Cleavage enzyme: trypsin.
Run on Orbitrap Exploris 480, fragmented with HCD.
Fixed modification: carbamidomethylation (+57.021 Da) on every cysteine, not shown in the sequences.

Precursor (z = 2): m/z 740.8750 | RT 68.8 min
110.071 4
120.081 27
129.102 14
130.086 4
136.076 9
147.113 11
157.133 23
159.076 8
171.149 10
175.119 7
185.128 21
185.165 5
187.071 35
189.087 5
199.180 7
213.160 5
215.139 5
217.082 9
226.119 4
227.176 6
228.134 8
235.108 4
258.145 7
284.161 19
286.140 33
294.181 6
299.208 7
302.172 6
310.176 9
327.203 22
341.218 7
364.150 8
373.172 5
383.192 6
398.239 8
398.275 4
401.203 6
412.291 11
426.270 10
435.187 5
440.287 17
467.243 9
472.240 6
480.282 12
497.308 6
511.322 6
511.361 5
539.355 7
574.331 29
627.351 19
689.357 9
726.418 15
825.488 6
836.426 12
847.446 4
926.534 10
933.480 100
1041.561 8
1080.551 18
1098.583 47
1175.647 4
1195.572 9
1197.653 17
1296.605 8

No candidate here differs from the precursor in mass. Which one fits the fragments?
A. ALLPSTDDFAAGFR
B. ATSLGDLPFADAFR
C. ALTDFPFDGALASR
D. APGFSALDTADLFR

C
The number of matched b and y ions is 3 for A, 1 for B, 10 for C and 2 for D.

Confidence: 99%
Explained peaks:
* 175.119 = y1
* 574.331 = y6
* 689.357 = y7
* 836.426 = y8
* 933.480 = y9
* 467.243 = y9^2+
* 1080.551 = y10
* 1195.572 = y11
* 185.128 = b2
* 401.203 = b4
* 383.192 = b4-H2O
* 157.133 = a2
* 364.150 = internal TDF
* 120.081 = F immonium